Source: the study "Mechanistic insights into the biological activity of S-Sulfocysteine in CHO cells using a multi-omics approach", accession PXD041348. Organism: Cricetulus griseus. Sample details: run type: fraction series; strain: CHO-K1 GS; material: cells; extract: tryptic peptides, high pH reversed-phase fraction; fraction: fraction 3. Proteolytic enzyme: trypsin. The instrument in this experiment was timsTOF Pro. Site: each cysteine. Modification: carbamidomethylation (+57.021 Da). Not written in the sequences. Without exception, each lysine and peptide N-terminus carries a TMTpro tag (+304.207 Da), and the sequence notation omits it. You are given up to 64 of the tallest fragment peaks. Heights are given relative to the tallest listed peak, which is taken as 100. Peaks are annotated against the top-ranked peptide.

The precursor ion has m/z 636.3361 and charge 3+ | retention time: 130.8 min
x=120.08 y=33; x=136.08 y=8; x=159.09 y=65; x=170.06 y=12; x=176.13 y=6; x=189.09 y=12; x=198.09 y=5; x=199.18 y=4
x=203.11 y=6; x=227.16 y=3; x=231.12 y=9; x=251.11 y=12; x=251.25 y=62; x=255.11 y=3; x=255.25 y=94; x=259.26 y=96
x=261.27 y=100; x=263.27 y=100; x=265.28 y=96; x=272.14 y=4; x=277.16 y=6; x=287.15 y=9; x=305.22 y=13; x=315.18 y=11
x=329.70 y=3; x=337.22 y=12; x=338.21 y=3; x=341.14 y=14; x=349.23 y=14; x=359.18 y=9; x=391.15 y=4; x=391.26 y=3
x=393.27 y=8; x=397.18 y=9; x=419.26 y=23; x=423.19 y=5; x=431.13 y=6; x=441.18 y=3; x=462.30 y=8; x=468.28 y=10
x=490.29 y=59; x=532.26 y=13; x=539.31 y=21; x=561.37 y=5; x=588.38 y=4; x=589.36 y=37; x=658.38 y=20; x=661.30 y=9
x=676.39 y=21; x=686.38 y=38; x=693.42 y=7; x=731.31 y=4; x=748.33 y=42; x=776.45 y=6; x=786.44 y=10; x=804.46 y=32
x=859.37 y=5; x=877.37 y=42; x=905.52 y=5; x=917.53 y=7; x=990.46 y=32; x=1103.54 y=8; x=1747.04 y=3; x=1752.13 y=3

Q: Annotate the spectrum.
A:
| m/z | ion |
|---|---|
| 532.26 | y4 |
| 661.30 | y5 |
| 748.33 | y6 |
| 877.37 | y7 |
| 990.46 | y8 |
| 1103.54 | y9 |
| 419.26 | b1 |
| 490.29 | b2 |
| 589.36 | b3 |
| 676.39 | b4 |
| 804.46 | b5 |
| 917.53 | b6 |
| 272.14 | y2-NH3 |
| 731.31 | y6-NH3 |
| 859.37 | y7-H2O |
| 658.38 | b4-H2O |
| 786.44 | b5-H2O |
| 391.26 | a1 |
| 462.30 | a2 |
| 561.37 | a3 |
| 159.09 | imm W |

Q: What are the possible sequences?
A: {"NAVSQLLESEGWNR": "99%"}

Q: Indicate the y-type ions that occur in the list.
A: y4, y5, y6, y7, y8 and y9.

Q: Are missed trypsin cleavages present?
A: None were missed.